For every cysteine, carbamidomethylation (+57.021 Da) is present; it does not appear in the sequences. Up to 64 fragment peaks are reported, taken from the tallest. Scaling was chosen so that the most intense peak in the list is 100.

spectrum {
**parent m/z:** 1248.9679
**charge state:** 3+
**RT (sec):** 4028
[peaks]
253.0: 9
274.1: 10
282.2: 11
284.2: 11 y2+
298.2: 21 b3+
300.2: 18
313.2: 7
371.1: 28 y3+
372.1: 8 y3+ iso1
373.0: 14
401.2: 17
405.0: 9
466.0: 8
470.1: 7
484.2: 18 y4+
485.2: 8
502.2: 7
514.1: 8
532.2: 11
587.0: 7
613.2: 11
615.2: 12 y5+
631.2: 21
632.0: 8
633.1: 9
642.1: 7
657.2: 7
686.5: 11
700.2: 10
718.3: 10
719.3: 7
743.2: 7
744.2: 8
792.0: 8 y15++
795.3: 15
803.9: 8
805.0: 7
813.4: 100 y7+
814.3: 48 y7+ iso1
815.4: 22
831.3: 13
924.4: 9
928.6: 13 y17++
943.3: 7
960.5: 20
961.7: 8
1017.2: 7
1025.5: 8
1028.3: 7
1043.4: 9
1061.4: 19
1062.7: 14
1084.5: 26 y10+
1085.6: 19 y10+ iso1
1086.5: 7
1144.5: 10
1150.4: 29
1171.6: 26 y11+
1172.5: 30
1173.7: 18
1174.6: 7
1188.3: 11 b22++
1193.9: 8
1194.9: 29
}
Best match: ALLPSDTTESLETPDGYVSWVLAQSGTIPTMISHK (prob. 0.90)
Modified residues: none | Chemical formula: C166H262N40O56S | Protein match: Polyketide synthase PksJ (pksJ, P40806) | Residues: 1884-1918 | Organism: Bacillus subtilis | Observed mass: 3743.882 Da

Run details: The material is from Bacillus subtilis subsp. subtilis NCIB 3610 = ATCC 6051 = DSM 10. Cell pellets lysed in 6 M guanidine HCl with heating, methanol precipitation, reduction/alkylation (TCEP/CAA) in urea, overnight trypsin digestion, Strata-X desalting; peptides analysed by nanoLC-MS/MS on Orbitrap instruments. Conditions of this sample: strain: NCIB 3610; material: pellicle biofilm cells; time: 28 h. The peptides come from proteins digested with trypsin. The spectra were recorded with HCD fragmentation. Fragment m/z values are accurate only to about 0.5.